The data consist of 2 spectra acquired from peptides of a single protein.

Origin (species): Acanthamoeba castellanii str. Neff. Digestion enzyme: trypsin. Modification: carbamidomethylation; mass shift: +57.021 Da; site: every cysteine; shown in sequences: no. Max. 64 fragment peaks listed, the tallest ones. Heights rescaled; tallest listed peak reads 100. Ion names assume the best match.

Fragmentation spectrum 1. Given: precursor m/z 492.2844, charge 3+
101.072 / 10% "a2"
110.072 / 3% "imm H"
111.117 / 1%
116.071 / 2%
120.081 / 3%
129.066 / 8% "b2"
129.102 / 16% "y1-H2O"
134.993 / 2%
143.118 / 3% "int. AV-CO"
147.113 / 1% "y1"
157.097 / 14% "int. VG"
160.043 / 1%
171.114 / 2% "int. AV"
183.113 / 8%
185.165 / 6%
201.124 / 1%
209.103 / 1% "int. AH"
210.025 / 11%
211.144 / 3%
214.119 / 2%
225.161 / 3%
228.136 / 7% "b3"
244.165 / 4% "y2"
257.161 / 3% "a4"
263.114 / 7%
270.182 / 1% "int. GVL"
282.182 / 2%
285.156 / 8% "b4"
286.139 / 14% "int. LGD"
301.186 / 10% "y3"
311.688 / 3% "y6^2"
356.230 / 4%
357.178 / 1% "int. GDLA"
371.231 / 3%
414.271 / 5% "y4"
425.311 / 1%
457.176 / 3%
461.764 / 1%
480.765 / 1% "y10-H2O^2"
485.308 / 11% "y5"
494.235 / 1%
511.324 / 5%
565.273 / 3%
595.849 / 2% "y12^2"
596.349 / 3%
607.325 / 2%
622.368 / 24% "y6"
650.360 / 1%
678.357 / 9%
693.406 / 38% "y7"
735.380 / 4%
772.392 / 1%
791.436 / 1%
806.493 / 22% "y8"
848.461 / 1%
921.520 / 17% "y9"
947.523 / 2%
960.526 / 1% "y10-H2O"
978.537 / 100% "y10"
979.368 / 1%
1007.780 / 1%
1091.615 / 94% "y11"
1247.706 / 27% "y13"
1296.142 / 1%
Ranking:
1. GAVGVLGDLAHALGPK: 99%

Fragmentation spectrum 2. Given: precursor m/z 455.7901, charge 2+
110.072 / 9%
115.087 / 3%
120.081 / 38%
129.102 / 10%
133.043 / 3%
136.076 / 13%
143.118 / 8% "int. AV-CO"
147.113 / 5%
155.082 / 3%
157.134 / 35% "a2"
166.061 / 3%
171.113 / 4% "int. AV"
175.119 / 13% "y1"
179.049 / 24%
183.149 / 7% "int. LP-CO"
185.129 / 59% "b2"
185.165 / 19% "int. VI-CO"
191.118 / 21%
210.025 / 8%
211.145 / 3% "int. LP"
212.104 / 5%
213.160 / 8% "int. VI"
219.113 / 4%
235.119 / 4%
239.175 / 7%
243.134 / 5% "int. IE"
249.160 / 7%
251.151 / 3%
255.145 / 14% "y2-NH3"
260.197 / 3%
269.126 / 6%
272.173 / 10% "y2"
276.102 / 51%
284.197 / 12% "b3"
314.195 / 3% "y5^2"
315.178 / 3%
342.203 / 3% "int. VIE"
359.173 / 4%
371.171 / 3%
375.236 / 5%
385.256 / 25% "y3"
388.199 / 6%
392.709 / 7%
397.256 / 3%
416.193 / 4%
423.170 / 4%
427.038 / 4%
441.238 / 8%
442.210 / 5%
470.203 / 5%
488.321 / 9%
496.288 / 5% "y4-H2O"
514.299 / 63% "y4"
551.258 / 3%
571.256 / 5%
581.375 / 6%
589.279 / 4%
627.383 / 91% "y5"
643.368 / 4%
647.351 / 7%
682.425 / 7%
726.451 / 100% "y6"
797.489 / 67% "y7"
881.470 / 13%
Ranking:
1. IAVIELPR: 99%

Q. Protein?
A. Importin beta subunit (ACA1_224340, L8GST2).

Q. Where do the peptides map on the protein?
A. IAVIELPR (117-124), GAVGVLGDLAHALGPK (797-812).

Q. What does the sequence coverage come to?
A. 24 of 851 residues, which is 3%.